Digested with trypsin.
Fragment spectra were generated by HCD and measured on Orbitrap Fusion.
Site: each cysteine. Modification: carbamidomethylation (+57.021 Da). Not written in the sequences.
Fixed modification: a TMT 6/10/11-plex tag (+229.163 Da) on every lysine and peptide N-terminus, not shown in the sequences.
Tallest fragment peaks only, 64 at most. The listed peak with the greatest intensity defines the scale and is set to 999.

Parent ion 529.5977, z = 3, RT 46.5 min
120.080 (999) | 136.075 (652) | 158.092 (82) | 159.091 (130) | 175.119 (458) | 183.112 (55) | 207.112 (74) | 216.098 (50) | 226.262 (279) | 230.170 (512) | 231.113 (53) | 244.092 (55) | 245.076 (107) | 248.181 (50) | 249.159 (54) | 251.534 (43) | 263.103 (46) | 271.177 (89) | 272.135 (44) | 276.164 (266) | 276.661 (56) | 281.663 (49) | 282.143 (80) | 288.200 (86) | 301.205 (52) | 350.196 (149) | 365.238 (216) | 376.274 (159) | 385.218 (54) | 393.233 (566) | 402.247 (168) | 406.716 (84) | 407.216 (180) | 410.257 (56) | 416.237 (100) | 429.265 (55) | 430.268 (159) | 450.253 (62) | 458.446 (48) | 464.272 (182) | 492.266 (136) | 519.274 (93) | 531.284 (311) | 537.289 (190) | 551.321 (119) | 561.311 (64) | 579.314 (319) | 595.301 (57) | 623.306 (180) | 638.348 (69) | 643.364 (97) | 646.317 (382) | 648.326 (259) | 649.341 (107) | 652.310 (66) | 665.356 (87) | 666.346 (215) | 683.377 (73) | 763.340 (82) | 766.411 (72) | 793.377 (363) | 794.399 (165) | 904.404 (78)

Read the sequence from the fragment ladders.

Precursor neutral mass is 1585.771 Da (m/z 529.5977, charge state 3+).

With water plus a proton (19.018) as the starting point, the y ladder from the C-terminus reads:
y1 175.119: +156.101 = R
y2 288.200: +113.081 = L/I
y3 402.247: +114.047 = N
y4 531.284: +129.037 = E
y5 646.317: +115.033 = D
y6 793.377: +147.060 = F
Spacing between the final y ion and MH+: 793.40 = an open gap

Reading the b ions from the N-terminus, with a proton (1.007) as the start:
b1 393.233: +392.226 = Y with the terminal +229.16
b2 579.314: +186.081 = W
b3 666.346: +87.032 = S
b4 794.399: +128.053 = Q

The matching peptide is YWSQFDENIR; 1585.773 Da is its calculated mass. Caveat: nothing in these steps tells L from I.

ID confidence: 99%
Assignments: 120.08 imm(F); 136.08 imm(Y); 158.09 y1-NH3; 159.09 imm(W); 175.12 y1; 216.10 int SQ; 230.17 tag ion; 244.09 int EN; 245.08 int DE; 263.10 int FD; 271.18 y2-NH3; 288.20 y2; 365.24 a1; 385.22 y3-NH3; 393.23 b1; 402.25 y3; 531.28 y4; 551.32 a2; 561.31 b2-H2O; 579.31 b2; 638.35 a3; 646.32 y5; 648.33 b3-H2O; 666.35 b3; 766.41 a4; 793.38 y6; 794.40 b4; 904.40 y7-NH3